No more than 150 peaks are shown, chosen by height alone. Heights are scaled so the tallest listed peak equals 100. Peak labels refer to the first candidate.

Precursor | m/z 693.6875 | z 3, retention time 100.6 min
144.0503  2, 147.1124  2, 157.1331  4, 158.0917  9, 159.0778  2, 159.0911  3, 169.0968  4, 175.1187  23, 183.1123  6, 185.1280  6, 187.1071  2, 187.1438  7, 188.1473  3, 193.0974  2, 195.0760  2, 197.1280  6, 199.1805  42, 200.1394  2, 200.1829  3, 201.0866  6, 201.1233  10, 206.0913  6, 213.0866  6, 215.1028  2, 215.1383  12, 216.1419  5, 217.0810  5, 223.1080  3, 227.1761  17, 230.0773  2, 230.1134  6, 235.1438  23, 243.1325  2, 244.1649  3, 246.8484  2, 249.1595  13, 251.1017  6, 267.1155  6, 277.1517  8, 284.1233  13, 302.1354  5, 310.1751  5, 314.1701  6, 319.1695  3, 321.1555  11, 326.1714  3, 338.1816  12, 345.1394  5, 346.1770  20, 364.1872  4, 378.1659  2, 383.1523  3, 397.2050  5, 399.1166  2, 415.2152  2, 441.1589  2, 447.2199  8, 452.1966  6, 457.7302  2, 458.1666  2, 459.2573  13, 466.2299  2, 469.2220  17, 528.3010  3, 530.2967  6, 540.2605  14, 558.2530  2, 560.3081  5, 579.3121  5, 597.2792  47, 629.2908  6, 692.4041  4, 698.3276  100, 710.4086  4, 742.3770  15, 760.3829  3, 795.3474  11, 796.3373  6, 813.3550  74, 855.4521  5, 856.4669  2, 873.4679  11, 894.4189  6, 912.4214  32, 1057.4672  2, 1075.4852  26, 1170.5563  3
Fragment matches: 698.3276: y(6), 813.3550: y(7), 597.2792: y(5), 199.1805: a(2), 912.4214: y(8), 1075.4852: y(9), 175.1187: y(1), 346.1770: LSY-H2O internal, 469.2220: y(3), 227.1761: b(2), 540.2605: y(4), 249.1595: YI-CO internal, 284.1233: AET-H2O internal, 338.1816: y(2), 215.1383: TL internal, 873.4679: b(8)-H2O, 795.3474: y(7)-H2O, 321.1555: y(2)-NH3, 201.1233: LS internal, 158.0917: y(1)-NH3, 277.1517: YI internal, 187.1438: TL-CO internal, 894.4189: y(8)-H2O, 314.1701: IAE internal, 201.0866: AE internal, 183.1123: LS-H2O internal, 197.1280: TL-H2O internal, 230.1134: TGA internal, 251.1017: SY internal, 452.1966: y(3)-NH3, 185.1280: IA internal, 302.1354: AET internal, 217.0810: DT internal, 216.1419: TL internal M+1, 345.1394: DTGA internal, 710.4086: b(7)-H2O, 157.1331: IA-CO internal, 364.1872: LSY internal, 223.1080: SY-CO internal, 200.1829: a(2) M+1, 528.3010: b(5), 1170.5563: y(10)-H2O, 1057.4672: y(9)-H2O, 415.2152: IAET internal, 378.1659: YVD internal, 187.1071: VD-CO internal, 159.0778: TG internal, 215.1028: VD internal
Matches:
1) IIAETLSYIYVDTGAMYR 0.99
Mods: none | Calculated monoisotopic mass: 2078.0394 Da | Mass error: +0.6 ppm | Explained intensity: 78% | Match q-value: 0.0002 | Measured neutral mass: 2078.041 Da | Stretches of unproven order: A3-T5, L6-I9

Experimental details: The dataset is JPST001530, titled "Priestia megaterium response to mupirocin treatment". Material from Priestia megaterium NBRC 15308 = ATCC 14581 was analysed. The sample: strain: NBRC 15308 (ATCC 14581). Enzyme: trypsin. For these measurements the instrument was Q Exactive.